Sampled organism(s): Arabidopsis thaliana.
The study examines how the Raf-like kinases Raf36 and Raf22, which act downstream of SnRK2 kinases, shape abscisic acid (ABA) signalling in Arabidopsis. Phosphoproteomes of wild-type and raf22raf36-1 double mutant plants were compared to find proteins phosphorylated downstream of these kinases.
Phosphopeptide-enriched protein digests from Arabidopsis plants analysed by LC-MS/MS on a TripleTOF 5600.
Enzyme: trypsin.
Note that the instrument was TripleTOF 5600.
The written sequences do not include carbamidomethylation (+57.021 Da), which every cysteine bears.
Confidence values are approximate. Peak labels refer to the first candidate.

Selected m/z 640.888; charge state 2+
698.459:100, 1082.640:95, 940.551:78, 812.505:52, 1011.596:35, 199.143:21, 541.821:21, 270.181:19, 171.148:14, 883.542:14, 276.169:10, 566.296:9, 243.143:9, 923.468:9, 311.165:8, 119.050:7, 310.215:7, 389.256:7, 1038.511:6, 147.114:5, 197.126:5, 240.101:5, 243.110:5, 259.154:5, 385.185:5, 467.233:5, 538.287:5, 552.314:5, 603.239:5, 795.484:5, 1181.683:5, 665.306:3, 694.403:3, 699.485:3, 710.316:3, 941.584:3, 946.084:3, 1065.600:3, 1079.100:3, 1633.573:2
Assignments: a2 (171.148), b2 (199.143), internal-GAN (243.110), b3 (270.181), y2 (276.169), internal-PVL (310.215), y3 (389.256), y11 2+ (541.821), b7-NH3 (566.296), y6 (698.459), y7-NH3 (795.484), y7 (812.505), y8 (883.542), y9 (940.551), y10 (1011.596), y11-NH3 (1065.600), y11 (1082.640), y12 (1181.683)
Peptide: VVAAGANPVLITR - firm, 99%
Modifications: none; Chemical formula: C57H101N17O16; Calculated mass: 1279.7612 Da; Matched intensity: 82%; Bond coverage: 9 of 12; Measured neutral mass: 1279.761 Da; Order not fixed by the main ion series: P8-L10, T12-R13